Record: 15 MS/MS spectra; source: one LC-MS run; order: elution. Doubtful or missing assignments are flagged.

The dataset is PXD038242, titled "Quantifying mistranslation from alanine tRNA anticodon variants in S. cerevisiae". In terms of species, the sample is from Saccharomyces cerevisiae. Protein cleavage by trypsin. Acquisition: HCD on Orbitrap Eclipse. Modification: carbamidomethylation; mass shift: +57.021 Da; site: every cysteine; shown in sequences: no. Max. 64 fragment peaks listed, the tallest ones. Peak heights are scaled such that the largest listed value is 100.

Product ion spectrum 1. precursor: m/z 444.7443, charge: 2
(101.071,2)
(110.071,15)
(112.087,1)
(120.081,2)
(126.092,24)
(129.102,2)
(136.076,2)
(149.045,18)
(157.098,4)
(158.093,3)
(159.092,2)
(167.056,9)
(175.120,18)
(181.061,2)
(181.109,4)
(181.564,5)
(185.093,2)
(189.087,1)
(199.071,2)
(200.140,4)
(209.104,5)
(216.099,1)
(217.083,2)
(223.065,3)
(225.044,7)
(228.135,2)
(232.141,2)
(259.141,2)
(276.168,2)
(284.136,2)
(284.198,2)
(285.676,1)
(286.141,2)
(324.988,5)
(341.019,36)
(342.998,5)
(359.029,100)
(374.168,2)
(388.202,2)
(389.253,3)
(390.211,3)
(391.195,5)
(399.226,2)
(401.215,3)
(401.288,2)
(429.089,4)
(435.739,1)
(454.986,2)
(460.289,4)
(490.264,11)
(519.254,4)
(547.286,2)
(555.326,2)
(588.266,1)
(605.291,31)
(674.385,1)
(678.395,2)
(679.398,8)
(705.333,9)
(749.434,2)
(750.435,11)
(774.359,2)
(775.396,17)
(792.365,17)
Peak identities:
ion	m/z
y1	175.12
y3	391.20
y4	490.26
y5	605.29
y6	775.40
y6++	388.20
b2	284.20
b3	399.23
y1-NH3	158.09
y3-NH3	374.17
y5-NH3	588.27
parent-H2O++	435.74
immonium R-NH3	112.09
immonium K(ac)-NH3	126.09
Sequence: LK(ac)DVSER (prob. 85%); or none of these (prob. 15%)
Backbone bonds with an ion: 5 of 6
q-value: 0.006

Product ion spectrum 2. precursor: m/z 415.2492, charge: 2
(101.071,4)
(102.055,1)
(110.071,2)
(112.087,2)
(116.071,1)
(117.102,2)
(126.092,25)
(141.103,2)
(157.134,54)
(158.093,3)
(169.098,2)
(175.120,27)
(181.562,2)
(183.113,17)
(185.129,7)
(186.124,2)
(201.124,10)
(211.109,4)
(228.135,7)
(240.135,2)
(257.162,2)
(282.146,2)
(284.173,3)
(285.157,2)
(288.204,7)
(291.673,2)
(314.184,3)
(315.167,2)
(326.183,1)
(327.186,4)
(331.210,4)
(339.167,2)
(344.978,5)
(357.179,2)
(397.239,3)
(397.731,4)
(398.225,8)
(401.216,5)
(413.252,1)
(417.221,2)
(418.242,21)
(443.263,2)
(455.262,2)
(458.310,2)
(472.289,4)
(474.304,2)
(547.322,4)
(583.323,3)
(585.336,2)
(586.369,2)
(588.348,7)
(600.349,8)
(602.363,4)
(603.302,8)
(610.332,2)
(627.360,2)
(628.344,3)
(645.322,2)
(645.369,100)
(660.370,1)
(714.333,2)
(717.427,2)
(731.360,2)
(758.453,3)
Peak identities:
ion	m/z
y1	175.12
y3	331.21
y4	418.24
y5	588.35
y6	645.37
y7	758.45
b2	185.13
y1-NH3	158.09
y2-NH3	257.16
y3-NH3	314.18
y4-NH3	401.22
y6-H2O	627.36
y6-NH3	628.34
a2	157.13
int GK(ac)	228.14
int GK(ac)S	315.17
immonium R-NH3	112.09
immonium K(ac)-NH3	126.09
Sequence: AIGK(ac)SGVR (prob. 98%)
Backbone bonds with an ion: 6 of 7
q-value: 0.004

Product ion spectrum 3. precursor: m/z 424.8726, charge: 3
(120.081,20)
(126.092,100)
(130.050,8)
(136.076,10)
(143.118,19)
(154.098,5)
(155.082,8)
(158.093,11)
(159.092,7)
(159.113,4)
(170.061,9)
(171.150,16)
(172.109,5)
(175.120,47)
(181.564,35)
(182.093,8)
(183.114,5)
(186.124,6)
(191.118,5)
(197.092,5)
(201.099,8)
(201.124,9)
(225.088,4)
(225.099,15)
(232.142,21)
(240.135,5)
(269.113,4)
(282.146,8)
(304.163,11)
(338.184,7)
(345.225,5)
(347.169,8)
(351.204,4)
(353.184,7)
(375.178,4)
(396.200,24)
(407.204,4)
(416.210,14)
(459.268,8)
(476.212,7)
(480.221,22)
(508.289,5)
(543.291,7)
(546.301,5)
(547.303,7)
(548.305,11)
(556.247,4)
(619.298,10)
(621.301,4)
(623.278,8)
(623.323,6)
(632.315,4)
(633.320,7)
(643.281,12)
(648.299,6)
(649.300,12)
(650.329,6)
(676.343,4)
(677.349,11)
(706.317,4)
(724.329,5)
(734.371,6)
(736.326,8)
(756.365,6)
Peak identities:
ion	m/z
y1	175.12
y2	232.14
y3	347.17
y4	476.21
y5	623.28
y6	724.33
b2	225.10
b6	650.33
y1-NH3	158.09
y6-H2O	706.32
b6-H2O	632.32
immonium F	120.08
immonium K(ac)-NH3	126.09
immonium K(ac)	143.12
Sequence: HSGPK(ac)TFEDGR (prob. 95%)
Backbone bonds with an ion: 7 of 10
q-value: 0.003
Probable co-eluting peptide: WDSEHCGGGLR (3+), giving y3 345.23, y5 459.27, y6 619.30, y7 756.37

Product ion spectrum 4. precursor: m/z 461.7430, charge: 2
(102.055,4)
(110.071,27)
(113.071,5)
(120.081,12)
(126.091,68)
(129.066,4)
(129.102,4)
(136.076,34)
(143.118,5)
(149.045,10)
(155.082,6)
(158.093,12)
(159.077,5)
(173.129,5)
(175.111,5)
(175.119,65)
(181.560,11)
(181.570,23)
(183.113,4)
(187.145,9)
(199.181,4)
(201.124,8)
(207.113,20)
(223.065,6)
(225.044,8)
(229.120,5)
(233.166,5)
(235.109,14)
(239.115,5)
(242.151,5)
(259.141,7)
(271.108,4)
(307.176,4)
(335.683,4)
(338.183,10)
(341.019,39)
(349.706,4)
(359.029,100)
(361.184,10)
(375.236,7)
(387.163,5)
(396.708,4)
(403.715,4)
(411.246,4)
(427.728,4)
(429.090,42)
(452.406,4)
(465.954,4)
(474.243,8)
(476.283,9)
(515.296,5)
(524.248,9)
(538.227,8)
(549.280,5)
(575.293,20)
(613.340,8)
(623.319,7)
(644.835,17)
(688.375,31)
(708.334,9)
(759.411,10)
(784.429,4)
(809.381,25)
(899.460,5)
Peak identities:
ion	m/z
y1	175.12
y4	474.24
y5	575.29
y6	688.38
y7	759.41
b2	235.11
y1-NH3	158.09
y6-H2O++	335.68
a2	207.11
immonium Y	136.08
Sequence: YALTNNAR (prob. 85%); or none of these (prob. 15%)
Backbone bonds with an ion: 5 of 7
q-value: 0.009

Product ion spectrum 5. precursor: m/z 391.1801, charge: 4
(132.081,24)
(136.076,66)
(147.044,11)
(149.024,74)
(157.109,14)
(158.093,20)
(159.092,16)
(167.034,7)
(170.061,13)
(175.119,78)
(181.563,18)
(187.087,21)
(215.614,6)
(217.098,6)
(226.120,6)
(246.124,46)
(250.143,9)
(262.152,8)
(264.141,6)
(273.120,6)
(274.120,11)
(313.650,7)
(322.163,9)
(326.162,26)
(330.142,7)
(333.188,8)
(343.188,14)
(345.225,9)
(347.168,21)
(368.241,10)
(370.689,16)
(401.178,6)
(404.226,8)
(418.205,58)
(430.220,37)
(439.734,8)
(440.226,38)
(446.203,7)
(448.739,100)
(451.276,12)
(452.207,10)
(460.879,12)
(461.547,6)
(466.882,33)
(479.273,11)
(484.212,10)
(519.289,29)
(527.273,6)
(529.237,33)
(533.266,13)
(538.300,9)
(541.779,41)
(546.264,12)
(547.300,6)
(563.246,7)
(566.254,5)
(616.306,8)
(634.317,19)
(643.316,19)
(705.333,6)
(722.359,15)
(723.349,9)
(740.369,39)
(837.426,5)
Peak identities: no assignments
Sequence: no peptide assigned
Part of the spectrum fits: SWRPPQAGDR (3+), giving y1 175.12, b2 274.12, y3 347.17, y4 418.21, b3 430.22, b4 527.27, y5 546.26, y6 643.32, y7 740.37

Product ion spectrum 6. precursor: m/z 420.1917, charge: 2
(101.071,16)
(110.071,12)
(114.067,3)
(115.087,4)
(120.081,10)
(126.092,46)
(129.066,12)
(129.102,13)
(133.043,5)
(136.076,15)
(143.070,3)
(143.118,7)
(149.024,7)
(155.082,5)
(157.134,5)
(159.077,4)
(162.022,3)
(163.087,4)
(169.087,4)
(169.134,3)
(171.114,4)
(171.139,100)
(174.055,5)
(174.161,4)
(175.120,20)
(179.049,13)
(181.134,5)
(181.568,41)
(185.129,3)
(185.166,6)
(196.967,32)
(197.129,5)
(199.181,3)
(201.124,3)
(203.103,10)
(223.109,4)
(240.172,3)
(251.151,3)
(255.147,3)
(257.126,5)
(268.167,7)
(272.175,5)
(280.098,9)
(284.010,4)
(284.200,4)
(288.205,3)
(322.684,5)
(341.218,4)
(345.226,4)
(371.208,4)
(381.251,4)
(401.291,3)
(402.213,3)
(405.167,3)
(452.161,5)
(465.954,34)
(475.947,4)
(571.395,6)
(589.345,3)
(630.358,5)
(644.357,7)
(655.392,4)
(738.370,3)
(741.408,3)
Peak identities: no assignments
Sequence: none found

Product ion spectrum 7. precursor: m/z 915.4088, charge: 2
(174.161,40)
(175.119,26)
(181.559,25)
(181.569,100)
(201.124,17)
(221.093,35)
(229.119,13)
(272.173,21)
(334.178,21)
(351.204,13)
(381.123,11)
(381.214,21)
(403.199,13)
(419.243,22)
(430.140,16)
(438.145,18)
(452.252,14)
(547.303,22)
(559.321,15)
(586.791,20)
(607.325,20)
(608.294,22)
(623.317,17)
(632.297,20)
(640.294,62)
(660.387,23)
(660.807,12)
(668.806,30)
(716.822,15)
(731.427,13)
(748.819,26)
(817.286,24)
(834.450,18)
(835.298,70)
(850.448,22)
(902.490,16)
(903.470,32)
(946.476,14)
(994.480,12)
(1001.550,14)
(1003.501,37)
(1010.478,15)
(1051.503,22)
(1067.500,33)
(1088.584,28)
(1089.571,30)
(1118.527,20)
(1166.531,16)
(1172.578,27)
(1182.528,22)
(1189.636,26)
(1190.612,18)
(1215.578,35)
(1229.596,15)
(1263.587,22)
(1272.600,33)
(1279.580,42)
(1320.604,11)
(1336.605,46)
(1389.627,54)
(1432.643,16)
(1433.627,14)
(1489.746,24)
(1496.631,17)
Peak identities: no assignments
Sequence: unassigned

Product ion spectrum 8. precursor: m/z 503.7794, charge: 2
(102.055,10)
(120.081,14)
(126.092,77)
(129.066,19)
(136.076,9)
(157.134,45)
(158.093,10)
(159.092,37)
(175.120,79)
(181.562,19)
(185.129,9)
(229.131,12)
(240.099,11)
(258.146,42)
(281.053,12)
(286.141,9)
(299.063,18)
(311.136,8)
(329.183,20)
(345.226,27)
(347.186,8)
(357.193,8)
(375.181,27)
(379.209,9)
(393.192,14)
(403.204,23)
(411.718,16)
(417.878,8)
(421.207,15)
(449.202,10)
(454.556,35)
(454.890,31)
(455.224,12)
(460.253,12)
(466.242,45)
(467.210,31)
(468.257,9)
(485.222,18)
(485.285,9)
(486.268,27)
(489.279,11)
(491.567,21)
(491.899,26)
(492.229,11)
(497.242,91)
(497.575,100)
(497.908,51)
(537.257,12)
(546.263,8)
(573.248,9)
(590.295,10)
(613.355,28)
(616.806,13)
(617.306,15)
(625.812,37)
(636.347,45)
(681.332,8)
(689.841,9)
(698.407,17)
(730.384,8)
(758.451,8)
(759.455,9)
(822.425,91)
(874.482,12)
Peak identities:
ion	m/z
y1	175.12
y3	379.21
y4	466.24
y5	636.35
y6	822.43
y6++	411.72
y7++	468.26
b2	185.13
y1-NH3	158.09
y6-NH3++	403.20
a2	157.13
immonium F	120.08
immonium K(ac)-NH3	126.09
immonium W	159.09
Sequence: AIWK(ac)SFGR (prob. 95%)
Backbone bonds with an ion: 6 of 7
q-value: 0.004

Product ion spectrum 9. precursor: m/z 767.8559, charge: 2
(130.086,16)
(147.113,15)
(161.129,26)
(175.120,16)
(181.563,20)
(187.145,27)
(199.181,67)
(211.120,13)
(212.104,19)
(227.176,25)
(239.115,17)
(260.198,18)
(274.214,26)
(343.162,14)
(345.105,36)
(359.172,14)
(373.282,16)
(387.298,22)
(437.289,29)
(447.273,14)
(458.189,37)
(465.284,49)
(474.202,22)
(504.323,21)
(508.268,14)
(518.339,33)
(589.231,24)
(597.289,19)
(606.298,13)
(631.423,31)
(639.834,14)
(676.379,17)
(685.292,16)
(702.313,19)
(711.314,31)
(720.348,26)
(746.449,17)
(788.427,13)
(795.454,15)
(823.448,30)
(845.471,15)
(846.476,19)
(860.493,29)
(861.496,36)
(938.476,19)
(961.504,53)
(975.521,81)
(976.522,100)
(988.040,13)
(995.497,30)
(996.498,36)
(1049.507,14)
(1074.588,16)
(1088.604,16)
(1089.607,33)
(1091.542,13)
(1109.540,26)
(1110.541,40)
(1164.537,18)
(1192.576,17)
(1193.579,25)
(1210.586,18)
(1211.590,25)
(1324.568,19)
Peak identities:
ion	m/z
y1	175.12
y3	508.27
y5	720.35
y8	1049.51
y9	1164.54
y10	1324.57
y11++	711.31
y11-H2O++	702.31
Sequence: IPCDSELPDWFR (prob. 90%)
Backbone bonds with an ion: 7 of 11
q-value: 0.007

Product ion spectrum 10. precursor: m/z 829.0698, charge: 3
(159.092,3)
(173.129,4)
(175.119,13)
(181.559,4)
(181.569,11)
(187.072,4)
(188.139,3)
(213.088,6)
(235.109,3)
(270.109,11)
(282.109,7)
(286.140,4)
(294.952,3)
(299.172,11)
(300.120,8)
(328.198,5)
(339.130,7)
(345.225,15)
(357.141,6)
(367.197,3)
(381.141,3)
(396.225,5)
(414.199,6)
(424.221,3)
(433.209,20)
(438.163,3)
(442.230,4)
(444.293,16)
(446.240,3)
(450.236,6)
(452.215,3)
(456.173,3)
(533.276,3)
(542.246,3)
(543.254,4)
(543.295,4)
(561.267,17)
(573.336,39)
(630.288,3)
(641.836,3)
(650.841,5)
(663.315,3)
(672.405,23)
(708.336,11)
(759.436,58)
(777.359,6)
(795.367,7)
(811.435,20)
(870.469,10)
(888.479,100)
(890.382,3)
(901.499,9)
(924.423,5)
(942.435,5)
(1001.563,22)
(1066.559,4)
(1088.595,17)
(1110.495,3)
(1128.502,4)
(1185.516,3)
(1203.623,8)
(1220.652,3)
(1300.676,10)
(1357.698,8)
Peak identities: no assignments
Sequence: no peptide assigned

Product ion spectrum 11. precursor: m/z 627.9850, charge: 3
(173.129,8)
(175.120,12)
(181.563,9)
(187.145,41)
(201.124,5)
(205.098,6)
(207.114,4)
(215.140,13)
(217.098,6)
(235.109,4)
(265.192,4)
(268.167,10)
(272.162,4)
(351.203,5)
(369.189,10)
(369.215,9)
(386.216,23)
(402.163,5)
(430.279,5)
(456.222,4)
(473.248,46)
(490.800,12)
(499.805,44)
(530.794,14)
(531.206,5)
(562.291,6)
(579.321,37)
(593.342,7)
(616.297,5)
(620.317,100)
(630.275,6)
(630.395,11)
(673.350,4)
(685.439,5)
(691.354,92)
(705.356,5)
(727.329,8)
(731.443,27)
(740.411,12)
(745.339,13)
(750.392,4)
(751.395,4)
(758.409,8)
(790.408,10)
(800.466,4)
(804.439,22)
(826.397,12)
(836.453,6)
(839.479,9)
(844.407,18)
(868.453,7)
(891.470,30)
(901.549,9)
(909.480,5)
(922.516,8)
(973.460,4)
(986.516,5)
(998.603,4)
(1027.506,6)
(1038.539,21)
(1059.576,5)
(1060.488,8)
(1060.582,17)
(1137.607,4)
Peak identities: no assignments
Sequence: unidentified

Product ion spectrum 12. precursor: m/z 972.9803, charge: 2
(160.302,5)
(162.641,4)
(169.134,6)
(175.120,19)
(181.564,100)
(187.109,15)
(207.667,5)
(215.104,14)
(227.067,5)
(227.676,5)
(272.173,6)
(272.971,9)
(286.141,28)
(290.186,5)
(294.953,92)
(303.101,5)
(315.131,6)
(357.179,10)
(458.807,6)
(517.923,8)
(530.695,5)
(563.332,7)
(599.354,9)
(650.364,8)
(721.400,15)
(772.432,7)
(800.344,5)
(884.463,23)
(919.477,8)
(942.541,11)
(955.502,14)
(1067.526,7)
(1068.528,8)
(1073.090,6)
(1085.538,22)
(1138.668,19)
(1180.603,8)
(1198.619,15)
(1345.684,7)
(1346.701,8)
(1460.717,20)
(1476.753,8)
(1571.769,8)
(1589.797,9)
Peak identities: no assignments
Sequence: none found

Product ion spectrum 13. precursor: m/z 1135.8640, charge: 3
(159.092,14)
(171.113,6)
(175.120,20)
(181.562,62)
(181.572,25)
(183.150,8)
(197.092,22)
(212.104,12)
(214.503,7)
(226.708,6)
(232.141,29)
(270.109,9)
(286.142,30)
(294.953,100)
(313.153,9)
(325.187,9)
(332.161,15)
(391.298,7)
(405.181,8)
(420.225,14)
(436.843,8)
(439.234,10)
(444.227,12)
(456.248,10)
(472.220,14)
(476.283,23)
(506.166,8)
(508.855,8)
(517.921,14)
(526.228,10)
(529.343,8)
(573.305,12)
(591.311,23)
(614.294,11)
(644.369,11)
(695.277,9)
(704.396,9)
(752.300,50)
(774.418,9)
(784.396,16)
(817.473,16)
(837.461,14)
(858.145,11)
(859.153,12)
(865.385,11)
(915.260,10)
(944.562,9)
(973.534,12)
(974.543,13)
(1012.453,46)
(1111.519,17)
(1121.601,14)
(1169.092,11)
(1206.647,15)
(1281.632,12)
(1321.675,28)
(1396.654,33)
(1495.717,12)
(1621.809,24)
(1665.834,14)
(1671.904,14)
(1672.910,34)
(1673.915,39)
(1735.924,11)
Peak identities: no assignments
Sequence: no peptide assigned

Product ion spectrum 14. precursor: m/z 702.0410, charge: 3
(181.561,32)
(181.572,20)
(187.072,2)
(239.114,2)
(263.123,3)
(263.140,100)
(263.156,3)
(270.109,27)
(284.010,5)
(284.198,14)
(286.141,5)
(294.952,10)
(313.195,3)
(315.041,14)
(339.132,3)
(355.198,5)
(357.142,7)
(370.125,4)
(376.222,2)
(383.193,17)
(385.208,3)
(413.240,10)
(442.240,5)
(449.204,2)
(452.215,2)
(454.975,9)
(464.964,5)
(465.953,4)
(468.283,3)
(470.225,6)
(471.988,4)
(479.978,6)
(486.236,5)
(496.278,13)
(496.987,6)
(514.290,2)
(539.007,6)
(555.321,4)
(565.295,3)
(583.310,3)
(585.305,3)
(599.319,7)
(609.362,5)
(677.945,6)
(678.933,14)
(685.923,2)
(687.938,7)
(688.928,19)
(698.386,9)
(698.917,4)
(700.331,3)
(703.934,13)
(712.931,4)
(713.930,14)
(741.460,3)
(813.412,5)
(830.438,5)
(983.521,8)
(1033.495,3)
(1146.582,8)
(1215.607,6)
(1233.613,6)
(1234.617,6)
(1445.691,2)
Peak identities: no assignments
Sequence: unknown

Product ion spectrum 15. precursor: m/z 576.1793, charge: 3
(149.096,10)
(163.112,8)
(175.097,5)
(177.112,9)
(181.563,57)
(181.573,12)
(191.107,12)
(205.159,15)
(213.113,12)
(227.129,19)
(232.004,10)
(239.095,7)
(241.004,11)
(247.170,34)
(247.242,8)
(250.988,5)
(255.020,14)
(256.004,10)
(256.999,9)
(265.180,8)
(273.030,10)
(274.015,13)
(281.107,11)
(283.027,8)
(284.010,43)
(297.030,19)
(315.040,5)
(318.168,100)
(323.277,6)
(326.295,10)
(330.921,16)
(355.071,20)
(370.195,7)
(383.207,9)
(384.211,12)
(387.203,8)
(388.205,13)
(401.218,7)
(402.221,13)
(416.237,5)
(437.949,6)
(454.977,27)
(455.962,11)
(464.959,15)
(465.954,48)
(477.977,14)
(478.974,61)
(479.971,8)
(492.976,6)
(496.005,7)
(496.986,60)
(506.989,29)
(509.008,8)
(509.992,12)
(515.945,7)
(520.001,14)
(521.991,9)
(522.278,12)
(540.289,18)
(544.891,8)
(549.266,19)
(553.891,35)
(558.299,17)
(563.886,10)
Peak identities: no assignments
Sequence: unidentified